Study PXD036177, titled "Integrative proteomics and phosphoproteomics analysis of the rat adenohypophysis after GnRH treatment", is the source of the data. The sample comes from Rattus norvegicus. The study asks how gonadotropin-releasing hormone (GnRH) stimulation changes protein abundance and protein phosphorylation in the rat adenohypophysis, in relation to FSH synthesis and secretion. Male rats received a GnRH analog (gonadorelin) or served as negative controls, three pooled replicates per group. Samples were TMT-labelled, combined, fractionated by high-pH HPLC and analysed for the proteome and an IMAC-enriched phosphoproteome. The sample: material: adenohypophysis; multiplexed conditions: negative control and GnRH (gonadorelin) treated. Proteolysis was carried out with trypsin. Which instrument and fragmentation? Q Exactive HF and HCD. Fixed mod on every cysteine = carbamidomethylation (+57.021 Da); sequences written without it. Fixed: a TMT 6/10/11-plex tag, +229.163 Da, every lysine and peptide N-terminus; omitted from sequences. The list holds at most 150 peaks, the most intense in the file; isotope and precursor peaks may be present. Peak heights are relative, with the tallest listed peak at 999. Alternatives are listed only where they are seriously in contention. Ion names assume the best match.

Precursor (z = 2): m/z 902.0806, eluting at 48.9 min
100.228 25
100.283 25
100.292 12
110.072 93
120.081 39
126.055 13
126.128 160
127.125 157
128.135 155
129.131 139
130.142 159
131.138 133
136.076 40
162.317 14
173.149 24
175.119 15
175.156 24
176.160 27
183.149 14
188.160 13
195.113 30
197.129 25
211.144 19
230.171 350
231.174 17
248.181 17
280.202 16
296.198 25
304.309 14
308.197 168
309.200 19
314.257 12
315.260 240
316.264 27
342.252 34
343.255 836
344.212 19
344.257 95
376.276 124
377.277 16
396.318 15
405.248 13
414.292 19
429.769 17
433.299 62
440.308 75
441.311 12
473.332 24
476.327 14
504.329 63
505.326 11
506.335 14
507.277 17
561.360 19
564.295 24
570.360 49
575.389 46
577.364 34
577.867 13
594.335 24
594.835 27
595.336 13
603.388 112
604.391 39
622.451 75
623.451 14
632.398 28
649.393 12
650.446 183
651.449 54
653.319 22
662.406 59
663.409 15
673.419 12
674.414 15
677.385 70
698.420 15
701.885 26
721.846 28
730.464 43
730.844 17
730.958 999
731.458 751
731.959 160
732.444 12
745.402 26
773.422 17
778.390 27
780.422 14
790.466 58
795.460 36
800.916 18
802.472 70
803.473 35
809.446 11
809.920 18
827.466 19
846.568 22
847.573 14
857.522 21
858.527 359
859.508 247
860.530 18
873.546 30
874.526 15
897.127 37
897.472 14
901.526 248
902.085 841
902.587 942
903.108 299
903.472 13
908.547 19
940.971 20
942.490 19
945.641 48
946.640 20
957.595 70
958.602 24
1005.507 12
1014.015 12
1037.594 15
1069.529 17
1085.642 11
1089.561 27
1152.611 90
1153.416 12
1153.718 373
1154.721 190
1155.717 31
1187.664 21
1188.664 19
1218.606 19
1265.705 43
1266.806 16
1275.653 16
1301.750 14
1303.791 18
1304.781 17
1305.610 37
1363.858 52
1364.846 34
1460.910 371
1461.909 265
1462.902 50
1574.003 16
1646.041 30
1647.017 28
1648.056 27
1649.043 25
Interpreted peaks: tag reporter (126.13), tag reporter (127.13), tag reporter (128.14), tag reporter (129.13), tag reporter (130.14), tag reporter (131.14), PI-28 internal (183.15), PP internal (195.11), PV internal (197.13), PI internal (211.14), whole tag (230.17), whole tag 13C (231.17), PVV internal (296.20), PPI internal (308.20), PPI internal 13C (309.20), a(1) (315.26), a(1) 13C (316.26), b(1) (343.26), b(1) 13C (344.26), y(1) (376.28), y(1) 13C (377.28), PPIP internal (405.25), y(6)^2 (429.77), b(2) (440.31), b(2) 13C (441.31), PIPVV internal (506.34), y(9)^2 (577.36), y(9)^2 13C (577.87), PPIPVV internal (603.39), PPIPVV internal 13C (604.39), a(4) (622.45), a(4) 13C (623.45), b(4) (650.45), b(4) 13C (651.45), y(4) (662.41), y(4) 13C (663.41), y(12)^2 (730.96), y(12)^2 13C (731.46), y(12)^2 13C2 (731.96), b(6) (846.57), b(6) 13C (847.57), y(6) (858.53), parent^2 (902.09), parent^2 13C (902.59), b(7) (945.64), b(7) 13C (946.64), y(7) (957.60), y(7) 13C (958.60), y(9) (1153.72), y(9) 13C (1154.72), y(9) 13C2 (1155.72), y(10) (1266.81), y(11) (1363.86), y(12) (1460.91), y(12) 13C (1461.91), y(12) 13C2 (1462.90)
Putative peptide: LPPIPVVPVSAQK - 99%
Mods: only the fixed ones; Calculated mass: 1802.1435 Da; Cleavages seen: 8 of 12; Measured neutral mass: 1802.147 Da